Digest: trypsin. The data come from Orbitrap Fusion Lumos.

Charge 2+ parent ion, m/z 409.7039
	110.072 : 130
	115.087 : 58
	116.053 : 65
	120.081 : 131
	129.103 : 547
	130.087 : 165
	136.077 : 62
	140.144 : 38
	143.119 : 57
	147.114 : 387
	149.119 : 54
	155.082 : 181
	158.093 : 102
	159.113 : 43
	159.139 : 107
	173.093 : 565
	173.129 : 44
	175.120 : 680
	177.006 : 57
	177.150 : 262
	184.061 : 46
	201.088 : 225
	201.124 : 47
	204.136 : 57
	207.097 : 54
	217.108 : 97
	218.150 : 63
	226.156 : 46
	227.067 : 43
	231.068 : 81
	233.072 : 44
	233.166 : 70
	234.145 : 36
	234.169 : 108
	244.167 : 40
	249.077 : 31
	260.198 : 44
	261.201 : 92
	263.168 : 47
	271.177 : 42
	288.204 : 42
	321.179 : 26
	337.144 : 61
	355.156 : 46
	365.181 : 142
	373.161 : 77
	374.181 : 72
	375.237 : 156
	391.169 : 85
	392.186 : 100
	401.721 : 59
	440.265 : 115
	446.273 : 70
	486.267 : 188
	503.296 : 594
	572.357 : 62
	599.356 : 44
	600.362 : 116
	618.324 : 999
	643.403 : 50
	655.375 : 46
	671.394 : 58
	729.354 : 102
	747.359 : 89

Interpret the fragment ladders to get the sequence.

Taking the precursor at m/z 409.7039 with its charge of 2+, we get a neutral mass of 817.393 Da.

y ladder (C-terminus first), start = water + proton (19.018):
y1 175.120: +156.102 = R
y2 288.204: +113.084 = L/I
y3 375.237: +87.033 = S
y4 446.273: +71.036 = A
y5 503.296: +57.023 = G
y6 618.324: +115.028 = D
From the last y ion up to MH+: 200.08 = a gap (could be A + E, in either order)

These steps get as far as (200.08 Da)DGASLR, leaving the gaps open. I and L are not distinguished.

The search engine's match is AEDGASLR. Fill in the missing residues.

AE weighs 200.080, for the gap of 200.08.
Calculated mass 817.393 Da; observed 817.393 Da.

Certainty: 99%
Marked peaks: 618.324 -> y6+; 175.120 -> y1+; 503.296 -> y5+; 173.093 -> a2+; 201.088 -> b2+; 486.267 -> y5-NH3+; 375.237 -> y3+; 365.181 -> y7-H2O++; 729.354 -> y7-H2O+; 158.093 -> y1-NH3+; 446.273 -> y4+; 201.124 -> int SL; 173.129 -> int SL-CO; 271.177 -> y2-NH3+; 288.204 -> y2+